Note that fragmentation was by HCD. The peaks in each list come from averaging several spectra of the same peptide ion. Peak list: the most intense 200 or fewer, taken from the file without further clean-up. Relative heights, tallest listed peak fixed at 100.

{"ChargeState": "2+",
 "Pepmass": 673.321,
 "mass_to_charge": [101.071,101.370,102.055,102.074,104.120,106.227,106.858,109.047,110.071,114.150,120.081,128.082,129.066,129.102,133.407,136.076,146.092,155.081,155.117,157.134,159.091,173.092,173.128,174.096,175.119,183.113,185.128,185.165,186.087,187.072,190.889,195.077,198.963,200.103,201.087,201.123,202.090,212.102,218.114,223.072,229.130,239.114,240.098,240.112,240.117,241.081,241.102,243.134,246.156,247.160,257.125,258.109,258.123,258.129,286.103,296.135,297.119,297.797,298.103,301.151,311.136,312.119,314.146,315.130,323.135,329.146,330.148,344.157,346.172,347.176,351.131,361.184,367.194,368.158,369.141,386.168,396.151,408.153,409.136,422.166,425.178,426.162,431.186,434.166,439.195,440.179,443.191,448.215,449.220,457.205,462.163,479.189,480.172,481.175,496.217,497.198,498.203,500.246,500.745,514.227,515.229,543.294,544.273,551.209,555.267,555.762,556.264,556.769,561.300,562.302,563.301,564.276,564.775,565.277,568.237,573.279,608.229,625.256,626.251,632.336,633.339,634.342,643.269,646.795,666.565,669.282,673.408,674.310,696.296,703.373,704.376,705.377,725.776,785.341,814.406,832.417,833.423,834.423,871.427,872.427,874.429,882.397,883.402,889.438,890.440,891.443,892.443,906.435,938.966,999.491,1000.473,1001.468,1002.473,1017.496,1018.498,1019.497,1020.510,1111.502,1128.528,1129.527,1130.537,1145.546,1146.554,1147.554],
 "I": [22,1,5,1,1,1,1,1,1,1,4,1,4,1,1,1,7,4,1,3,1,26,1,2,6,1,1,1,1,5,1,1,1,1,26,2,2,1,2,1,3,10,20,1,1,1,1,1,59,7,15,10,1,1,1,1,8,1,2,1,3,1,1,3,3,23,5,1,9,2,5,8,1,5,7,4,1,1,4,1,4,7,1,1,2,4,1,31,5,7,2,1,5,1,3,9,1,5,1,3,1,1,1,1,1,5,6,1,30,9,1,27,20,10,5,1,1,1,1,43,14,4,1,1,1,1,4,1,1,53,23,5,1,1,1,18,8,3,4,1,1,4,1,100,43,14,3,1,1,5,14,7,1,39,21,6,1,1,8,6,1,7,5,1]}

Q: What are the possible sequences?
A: AEQQGEAALSDAR (confidence 99%)

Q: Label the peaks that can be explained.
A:
175.12	y1
246.16	y2
361.18	y3
448.22	y4
561.30	y5
632.34	y6
703.37	y7
832.42	y8
889.44	y9
1017.50	y10
1145.55	y11
573.28	y11 2+
201.09	b2
329.15	b3
457.21	b4
514.23	b5
643.27	b6
785.34	b8
229.13	y2-NH3
344.16	y3-NH3
431.19	y4-NH3
543.29	y5-H2O
544.27	y5-NH3
814.41	y8-H2O
871.43	y9-H2O
999.49	y10-H2O
1000.47	y10-NH3
500.25	y10-H2O 2+
1128.53	y11-NH3
564.28	y11-H2O 2+
311.14	b3-H2O
312.12	b3-NH3
439.20	b4-H2O
440.18	b4-NH3
496.22	b5-H2O
497.20	b5-NH3
625.26	b6-H2O
696.30	b7-H2O
173.09	a2
301.15	a3
157.13	internal AL-CO
173.13	internal LS-CO
183.11	internal LS-H2O
185.13	internal AL
186.09	internal QG
187.07	internal GE
201.12	internal LS
240.10	internal EQ-H2O
257.13	internal QQ
258.11	internal EQ
297.12	internal QGE-H2O
314.15	internal QQG
315.13	internal QGE
368.16	internal EQQ-H2O
386.17	internal EQQ
443.19	internal EQQG
101.07	immonium Q
102.06	immonium E
102.07	immonium Q isotope
174.10	a2 isotope
202.09	b2 isotope
247.16	y2 isotope
258.13	internal QQ isotope
330.15	b3 isotope
449.22	y4 isotope
498.20	b5-NH3 isotope
500.75	y10-H2O 2+ isotope
515.23	b5 isotope
562.30	y5 isotope
563.30	y5 2nd isotope
564.78	y11-H2O 2+ isotope
565.28	y11-H2O 2+ 2nd isotope
626.25	b6-H2O isotope
633.34	y6 isotope
634.34	y6 2nd isotope
704.38	y7 isotope
705.38	y7 2nd isotope
833.42	y8 isotope
834.42	y8 2nd isotope
872.43	y9-H2O isotope
890.44	y9 isotope
891.44	y9 2nd isotope
892.44	y9 3rd isotope
1001.47	y10-NH3 isotope
1002.47	y10-NH3 2nd isotope
1018.50	y10 isotope
1019.50	y10 2nd isotope
1020.51	y10 3rd isotope
1129.53	y11-NH3 isotope
1130.54	y11-NH3 2nd isotope
1146.55	y11 isotope
1147.55	y11 2nd isotope

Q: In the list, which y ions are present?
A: y1, y2, y3, y4, y5, y6, y7, y8, y9, y10 and y11.

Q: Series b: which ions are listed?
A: b2, b3, b4, b5, b6 and b8.